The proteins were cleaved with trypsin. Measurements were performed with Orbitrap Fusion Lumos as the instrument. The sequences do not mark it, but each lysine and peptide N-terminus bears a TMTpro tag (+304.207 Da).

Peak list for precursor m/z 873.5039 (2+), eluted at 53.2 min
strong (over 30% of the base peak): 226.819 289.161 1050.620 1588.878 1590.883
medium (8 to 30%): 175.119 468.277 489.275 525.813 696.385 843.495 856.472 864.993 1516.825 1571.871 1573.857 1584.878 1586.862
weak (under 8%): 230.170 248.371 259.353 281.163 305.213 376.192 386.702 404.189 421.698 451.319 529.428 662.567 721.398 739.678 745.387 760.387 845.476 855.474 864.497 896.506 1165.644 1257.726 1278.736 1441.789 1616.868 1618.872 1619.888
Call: YIDKELSNR
Posterior probability: 99%
Calculated monoisotopic mass: 1744.9969 Da | Mass error: -2.1 ppm | Measured neutral mass: 1744.993 Da | Order not fixed by the main ion series: K4-E5
Identified fragments:
y1	175.119
y2	289.161
tag ion	305.213
y3	376.192
b1	468.277
y4	489.275
y6^2+	525.813
b3	696.385
precursor-H2O^2+	864.497
precursor-NH3^2+	864.993
y6	1050.620
y7	1165.644
b5	1257.726
y8	1278.736
b8	1571.871